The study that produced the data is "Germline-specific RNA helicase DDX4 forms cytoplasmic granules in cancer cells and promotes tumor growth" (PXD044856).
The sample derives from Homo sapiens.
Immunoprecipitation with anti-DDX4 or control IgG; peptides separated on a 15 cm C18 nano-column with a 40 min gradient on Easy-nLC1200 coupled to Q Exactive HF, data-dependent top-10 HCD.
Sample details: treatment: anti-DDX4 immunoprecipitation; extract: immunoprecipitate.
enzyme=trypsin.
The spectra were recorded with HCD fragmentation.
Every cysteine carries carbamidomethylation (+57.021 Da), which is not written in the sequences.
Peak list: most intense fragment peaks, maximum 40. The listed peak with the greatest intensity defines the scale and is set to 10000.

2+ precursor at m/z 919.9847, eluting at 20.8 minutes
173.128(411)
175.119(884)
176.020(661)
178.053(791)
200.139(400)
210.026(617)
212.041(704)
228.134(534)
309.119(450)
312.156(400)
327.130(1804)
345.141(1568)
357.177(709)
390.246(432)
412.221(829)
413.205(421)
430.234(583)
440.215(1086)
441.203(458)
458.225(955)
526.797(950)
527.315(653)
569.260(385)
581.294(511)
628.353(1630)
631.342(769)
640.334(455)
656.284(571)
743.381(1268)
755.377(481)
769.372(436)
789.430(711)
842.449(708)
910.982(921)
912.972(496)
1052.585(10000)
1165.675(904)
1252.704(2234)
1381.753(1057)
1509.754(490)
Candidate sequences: unidentified
Neutral mass: 1837.955 Da